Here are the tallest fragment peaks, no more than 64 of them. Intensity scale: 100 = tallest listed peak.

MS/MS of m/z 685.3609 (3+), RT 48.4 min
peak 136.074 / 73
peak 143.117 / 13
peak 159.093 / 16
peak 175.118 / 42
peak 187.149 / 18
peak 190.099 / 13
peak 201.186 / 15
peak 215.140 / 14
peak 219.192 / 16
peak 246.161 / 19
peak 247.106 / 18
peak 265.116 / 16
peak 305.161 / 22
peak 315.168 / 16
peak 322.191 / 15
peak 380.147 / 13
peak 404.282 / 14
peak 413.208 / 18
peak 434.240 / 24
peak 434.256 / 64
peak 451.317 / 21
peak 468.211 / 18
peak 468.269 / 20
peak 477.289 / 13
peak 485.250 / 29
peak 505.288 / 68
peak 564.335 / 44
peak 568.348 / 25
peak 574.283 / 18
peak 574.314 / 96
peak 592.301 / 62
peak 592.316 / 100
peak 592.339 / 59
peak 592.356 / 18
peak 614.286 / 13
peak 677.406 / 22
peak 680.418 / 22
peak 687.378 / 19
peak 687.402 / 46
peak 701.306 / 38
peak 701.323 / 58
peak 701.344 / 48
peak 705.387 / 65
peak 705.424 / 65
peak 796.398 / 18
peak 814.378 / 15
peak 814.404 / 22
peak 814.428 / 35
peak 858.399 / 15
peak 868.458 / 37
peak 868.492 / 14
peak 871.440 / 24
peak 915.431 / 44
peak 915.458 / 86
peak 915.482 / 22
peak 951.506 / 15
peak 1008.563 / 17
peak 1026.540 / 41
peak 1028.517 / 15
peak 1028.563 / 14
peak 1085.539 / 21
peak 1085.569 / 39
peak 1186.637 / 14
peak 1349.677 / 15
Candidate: (+304.21)-EASIYTGITLSEYFR
Posterior probability: 99%
Also possible: n/a
Molecular formula: C87[13C]7H144N21[15N]O29
Calculated monoisotopic mass: 2053.0675 Da
Precursor error: -3.2 ppm
Share of listed intensity explained: 52%
Backbone bonds with an ion: 14 of 14
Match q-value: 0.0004
Protein: V-type proton ATPase catalytic subunit A (ATP6V1A, A0ABI7XGE4)
Residues: 325-339
Stretches of unproven order: none
Annotated peaks: y1 = 175.118 | y2 = 322.191 | y3 = 485.250 | y4 = 614.286 | y5 = 701.323 | y6 = 814.404 | y7 = 915.458 | y9 = 1085.569 | y11 = 1349.677 | b1 = 434.256 | b2 = 505.288 | b3 = 592.316 | b5 = 868.458 | b7 = 1026.540 | y2-NH3 = 305.161 | y6-H2O = 796.398 | b3-H2O = 574.314 | b4-H2O = 687.402 | b6-H2O = 951.506 | a2 = 477.289 | a3 = 564.335 | IT internal = 215.140 | YT-H2O internal = 247.106 | YT internal = 265.116 | SEY internal = 380.147 | imm. Y = 136.074

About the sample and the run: The sample was sourced from Felis catus. Recorded for this sample: time: 7 days post-infection. The protease here was trypsin. Spectra from TripleTOF 5600.